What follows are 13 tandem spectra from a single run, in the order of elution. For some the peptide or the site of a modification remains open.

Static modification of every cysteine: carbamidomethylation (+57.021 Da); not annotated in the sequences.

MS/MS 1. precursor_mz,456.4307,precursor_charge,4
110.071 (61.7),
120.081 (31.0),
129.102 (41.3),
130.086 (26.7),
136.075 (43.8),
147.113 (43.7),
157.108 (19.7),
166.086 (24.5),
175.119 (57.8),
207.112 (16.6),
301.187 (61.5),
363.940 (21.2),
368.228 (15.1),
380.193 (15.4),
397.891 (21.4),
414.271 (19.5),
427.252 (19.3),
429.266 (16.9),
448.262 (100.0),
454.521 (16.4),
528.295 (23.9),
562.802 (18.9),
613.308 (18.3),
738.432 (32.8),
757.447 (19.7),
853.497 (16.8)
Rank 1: no peptide assigned

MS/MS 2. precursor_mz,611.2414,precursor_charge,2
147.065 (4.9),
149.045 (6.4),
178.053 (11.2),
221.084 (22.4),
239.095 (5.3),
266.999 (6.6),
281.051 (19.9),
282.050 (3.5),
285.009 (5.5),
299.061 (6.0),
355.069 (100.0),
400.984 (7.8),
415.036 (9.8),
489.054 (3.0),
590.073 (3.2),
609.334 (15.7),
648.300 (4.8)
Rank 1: no peptide assigned

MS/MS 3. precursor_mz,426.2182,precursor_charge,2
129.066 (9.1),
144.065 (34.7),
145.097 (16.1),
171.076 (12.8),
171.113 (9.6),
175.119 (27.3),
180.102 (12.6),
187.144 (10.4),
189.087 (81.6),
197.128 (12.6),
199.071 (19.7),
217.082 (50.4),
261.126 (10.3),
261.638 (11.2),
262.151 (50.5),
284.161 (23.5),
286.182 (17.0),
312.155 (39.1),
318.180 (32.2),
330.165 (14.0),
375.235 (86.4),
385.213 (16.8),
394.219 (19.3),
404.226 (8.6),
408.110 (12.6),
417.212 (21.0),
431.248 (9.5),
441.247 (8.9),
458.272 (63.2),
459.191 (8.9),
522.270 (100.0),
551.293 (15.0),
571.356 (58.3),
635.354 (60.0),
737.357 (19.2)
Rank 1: DTLM[+15.9949]ISR
Estimated confidence: fair
What each peak is:
175.12 → y_1+
262.15 → y_2+
375.24 → y_3+
522.27 → y_4+
261.64 → y_4++
635.35 → y_5+
318.18 → y_5++
217.08 → b_2+
330.17 → b_3+
458.27 → y_4-CH4SO+
571.36 → y_5-CH4SO+
286.18 → y_5-CH4SO++
199.07 → b_2-H2O+
312.16 → b_3-H2O+
459.19 → b_4-H2O+
189.09 → a_2+
394.22 → parent-CH4SO++
417.21 → parent-H2O++
261.13 → int(LM[+15.9949])

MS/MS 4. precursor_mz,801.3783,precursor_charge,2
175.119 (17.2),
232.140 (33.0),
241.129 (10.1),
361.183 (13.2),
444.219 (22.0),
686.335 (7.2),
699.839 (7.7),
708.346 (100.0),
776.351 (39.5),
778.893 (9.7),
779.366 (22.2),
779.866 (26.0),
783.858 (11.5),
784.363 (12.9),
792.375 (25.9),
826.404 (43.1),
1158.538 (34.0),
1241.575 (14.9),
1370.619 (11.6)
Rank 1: no reliable match

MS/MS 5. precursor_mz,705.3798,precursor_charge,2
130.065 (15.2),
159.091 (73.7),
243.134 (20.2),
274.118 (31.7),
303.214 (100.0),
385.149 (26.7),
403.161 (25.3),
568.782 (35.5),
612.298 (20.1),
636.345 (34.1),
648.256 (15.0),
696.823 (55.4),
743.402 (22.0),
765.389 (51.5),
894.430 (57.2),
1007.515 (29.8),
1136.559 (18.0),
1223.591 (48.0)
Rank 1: no reliable match
Some peaks fit a peptide that may have been co-isolated: WSELEEAFDKR, charge 2, m/z 705.34; its peaks: b_2+ 274.12, y_2+ 303.21, b_3+ 403.16, y_5+ 636.35, y_6+ 765.39, y_7+ 894.43, y_8+ 1007.52, y_9+ 1136.56, y_10+ 1223.59

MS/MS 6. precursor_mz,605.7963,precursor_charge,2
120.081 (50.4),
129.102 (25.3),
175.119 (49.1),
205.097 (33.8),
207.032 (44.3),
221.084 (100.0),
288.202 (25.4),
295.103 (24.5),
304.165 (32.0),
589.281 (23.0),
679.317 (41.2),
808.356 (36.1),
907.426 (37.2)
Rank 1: FGVVEFDANGR
Estimated confidence: good
What each peak is:
175.12 → y_1+
679.32 → y_6+
808.36 → y_7+
907.43 → y_8+
205.10 → b_2+
304.17 → b_3+
120.08 → Imm-F

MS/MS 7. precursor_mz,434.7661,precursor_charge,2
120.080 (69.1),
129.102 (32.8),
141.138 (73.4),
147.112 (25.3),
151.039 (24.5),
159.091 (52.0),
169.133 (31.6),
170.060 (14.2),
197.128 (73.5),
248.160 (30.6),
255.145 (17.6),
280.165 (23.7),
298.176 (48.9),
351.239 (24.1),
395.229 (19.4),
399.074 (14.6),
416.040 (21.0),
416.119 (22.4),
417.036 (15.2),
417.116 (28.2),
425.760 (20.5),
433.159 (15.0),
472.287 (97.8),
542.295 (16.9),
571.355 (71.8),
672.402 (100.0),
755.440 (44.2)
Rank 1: no confident match

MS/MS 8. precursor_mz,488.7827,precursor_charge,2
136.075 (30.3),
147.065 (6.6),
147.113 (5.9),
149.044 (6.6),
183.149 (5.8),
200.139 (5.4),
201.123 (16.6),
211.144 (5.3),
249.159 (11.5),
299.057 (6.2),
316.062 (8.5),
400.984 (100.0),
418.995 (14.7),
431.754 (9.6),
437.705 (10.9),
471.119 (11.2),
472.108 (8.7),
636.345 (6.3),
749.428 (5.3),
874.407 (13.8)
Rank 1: no reliable match

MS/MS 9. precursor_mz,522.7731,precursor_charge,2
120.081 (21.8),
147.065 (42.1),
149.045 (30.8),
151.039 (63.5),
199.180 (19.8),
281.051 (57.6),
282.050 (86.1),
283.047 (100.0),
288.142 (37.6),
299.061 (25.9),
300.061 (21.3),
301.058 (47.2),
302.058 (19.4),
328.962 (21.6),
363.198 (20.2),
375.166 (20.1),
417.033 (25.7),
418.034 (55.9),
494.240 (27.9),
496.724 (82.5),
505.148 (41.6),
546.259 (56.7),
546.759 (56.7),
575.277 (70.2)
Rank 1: not identified

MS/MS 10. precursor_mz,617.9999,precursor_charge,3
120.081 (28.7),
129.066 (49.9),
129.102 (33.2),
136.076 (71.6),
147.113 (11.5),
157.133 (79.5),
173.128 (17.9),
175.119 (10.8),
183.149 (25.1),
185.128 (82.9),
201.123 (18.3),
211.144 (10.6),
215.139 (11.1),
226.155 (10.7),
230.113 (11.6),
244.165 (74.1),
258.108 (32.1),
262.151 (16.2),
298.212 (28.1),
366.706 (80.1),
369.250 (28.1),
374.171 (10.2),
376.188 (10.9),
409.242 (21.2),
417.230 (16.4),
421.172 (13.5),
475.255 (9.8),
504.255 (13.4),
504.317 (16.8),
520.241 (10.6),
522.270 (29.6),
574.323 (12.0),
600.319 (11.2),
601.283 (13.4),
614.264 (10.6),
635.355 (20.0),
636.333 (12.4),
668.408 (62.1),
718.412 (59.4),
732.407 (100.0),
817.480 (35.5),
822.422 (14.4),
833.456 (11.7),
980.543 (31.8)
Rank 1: unassigned

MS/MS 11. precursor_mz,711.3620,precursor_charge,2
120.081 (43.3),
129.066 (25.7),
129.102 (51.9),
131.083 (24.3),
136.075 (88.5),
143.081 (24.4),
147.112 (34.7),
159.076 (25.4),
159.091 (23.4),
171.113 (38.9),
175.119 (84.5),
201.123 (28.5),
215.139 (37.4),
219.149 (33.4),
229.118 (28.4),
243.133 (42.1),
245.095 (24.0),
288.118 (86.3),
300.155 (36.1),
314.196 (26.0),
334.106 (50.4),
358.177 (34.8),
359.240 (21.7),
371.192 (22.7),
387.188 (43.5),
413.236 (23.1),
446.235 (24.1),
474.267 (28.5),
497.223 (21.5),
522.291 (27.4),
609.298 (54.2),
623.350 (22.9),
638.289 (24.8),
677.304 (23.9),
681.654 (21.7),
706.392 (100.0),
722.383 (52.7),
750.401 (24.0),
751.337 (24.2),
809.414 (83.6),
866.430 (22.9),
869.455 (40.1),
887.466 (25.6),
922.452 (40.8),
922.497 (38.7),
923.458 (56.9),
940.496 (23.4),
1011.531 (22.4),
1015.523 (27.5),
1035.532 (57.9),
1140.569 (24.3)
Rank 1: TGEVLGDLDEVFK
Estimated confidence: good
What each peak is:
147.11 → y_1+
522.29 → y_4+
750.40 → y_6+
922.45 → y_8+
1035.53 → y_9+
159.08 → b_2+
288.12 → b_3+
387.19 → b_4+
129.10 → y_1-H2O+
131.08 → a_2+
120.08 → Imm-F

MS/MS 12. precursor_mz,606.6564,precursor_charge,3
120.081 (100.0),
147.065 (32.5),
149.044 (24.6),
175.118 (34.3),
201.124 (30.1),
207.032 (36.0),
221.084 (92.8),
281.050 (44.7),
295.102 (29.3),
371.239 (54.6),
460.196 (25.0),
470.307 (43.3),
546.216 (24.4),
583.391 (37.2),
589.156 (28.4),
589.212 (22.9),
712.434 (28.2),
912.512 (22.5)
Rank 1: AAAAQAAGFFAEEIVPVR
Estimated confidence: good
What each peak is:
175.12 → y_1+
371.24 → y_3+
470.31 → y_4+
583.39 → y_5+
712.43 → y_6+
912.51 → y_8+
120.08 → Imm-F

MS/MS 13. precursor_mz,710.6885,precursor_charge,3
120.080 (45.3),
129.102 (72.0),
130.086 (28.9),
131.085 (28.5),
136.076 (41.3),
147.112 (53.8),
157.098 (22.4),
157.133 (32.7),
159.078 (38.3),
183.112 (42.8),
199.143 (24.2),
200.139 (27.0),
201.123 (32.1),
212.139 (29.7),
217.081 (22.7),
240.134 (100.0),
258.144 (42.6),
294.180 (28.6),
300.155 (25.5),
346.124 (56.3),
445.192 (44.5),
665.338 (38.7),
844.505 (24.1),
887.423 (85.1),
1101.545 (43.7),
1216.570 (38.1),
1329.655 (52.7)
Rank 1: GTVVTDEVLDGLEHGQWFK
Estimated confidence: good
What each peak is:
147.11 → y_1+
294.18 → y_2+
665.34 → y_5+
1101.55 → y_9+
1216.57 → y_10+
1329.66 → y_11+
887.42 → y_15++
159.08 → b_2+
258.14 → b_3+
129.10 → y_1-H2O+
130.09 → y_1-NH3+
240.13 → b_3-H2O+
183.11 → int(TV-H2O)
199.14 → int(VV)
201.12 → int(TV)
217.08 → int(TD)
300.16 → int(GLE)
346.12 → int(TDE)
445.19 → int(VTDE)
120.08 → Imm-F

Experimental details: Proteins briefly run into SDS-PAGE, excised as a single band, trypsin-digested; peptides analysed by LC-MS/MS on an Orbitrap Astral. Recorded for this sample: material: biological traces on historical clothing; extract: SDS-PAGE single band, trypsin digest. For digestion, trypsin was used. Acquired on Orbitrap Astral.